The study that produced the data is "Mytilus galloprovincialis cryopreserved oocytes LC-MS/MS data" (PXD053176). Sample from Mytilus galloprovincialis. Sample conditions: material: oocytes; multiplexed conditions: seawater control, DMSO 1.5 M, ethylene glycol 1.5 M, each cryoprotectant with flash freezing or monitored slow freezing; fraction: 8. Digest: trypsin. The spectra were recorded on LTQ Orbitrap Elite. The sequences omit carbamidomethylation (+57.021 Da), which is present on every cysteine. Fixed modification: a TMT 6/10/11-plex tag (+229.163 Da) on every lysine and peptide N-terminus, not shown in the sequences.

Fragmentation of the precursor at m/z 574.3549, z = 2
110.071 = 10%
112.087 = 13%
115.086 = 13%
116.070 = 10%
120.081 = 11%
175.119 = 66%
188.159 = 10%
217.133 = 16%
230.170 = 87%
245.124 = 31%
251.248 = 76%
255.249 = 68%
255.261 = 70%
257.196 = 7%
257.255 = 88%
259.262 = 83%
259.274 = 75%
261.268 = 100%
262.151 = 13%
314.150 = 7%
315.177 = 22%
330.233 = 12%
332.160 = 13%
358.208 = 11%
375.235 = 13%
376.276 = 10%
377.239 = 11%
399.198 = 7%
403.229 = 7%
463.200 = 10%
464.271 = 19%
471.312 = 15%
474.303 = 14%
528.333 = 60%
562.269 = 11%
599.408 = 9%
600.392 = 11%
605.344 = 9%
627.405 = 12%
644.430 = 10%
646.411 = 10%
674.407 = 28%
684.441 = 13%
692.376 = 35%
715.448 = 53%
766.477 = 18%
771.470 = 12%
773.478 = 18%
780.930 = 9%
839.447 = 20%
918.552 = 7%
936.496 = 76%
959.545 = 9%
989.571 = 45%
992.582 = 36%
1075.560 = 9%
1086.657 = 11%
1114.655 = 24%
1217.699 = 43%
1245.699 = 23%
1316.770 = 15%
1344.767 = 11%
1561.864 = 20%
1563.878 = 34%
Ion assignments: 112.087 (imm(R-NH3)), 120.081 (imm(F)), 175.119 (y1), 230.170 (cleaved tag), 245.124 (y2-NH3), 262.151 (y2), 358.208 (y3-NH3), 375.235 (y3), 377.239 (b1), 464.271 (b2), 474.303 (y4), 646.411 (a4), 674.407 (b4), 684.441 (y6), 771.470 (y7), 773.478 (b5)
Candidates, best first:
1. FSPIVLSR - 99%
Mods: only the fixed ones | Formula: C51[13C]4H91N12[15N]O13 | Calculated mass: 1146.6964 Da | Precursor mass error: -1.0 ppm | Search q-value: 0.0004 | Protein match: Peptidase S9 prolyl oligopeptidase catalytic domain-containing protein (MGAL_10B084950, A0A8B6EIL0) | Observed mass: 1146.695 Da